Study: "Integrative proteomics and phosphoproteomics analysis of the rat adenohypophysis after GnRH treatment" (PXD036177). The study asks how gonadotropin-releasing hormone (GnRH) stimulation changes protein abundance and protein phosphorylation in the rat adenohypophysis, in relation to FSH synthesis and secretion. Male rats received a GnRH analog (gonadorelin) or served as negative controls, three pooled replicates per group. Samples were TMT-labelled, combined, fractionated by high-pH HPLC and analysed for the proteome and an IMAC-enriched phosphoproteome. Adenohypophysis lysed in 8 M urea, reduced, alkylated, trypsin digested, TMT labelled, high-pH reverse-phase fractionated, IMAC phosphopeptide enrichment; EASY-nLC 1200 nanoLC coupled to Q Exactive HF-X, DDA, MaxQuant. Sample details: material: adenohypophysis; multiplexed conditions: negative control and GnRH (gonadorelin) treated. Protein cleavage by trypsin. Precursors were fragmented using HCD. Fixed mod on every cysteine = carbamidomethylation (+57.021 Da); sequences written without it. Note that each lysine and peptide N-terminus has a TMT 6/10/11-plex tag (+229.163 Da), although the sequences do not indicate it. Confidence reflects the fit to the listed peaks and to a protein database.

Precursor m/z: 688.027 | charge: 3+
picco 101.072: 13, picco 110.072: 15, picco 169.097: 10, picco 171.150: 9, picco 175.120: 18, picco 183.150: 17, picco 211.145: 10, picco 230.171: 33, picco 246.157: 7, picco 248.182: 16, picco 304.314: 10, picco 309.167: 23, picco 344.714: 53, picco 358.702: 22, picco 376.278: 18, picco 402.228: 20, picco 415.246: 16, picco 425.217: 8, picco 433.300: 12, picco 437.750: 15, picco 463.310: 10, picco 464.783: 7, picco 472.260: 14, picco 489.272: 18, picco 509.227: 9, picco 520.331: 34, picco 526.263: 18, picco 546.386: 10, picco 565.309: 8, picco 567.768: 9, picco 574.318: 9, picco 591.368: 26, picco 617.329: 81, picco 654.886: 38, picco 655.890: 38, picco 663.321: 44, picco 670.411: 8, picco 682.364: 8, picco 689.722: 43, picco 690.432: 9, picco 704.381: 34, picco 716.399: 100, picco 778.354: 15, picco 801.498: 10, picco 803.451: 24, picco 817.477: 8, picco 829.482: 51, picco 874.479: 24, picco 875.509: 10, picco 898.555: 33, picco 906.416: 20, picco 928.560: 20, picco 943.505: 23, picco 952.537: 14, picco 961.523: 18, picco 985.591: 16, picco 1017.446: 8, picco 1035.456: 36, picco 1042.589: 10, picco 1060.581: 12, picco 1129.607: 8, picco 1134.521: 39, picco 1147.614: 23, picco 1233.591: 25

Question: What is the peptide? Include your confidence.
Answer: GAMQVLVVEQDHTYSR
Chance of being right: 0.99

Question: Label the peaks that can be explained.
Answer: 175.120 [y1], 425.217 [y3], 526.263 [y4], 663.321 [y5], 778.354 [y6], 906.416 [y7], 1035.456 [y8], 1134.521 [y9], 567.768 [y9(2+)], 1233.591 [y10], 489.272 [b3], 617.329 [b4], 716.399 [b5], 829.482 [b6], 928.560 [b7], 1017.446 [y8-18], 472.260 [int MQVL], 101.072 [immonium Q], 110.072 [immonium H], 230.171 [cleaved tag]

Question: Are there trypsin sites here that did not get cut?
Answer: The peptide contains none.

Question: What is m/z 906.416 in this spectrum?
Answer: The signal at m/z 906.416 is annotated y7: the last 7 residues (QDHTYSR), charge 1+.

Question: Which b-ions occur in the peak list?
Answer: b3, b4, b5, b6 and b7.

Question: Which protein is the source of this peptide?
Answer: FAD-dependent oxidoreductase domain-containing protein 1 (Foxred1, A6JYJ8), residues 90 to 105.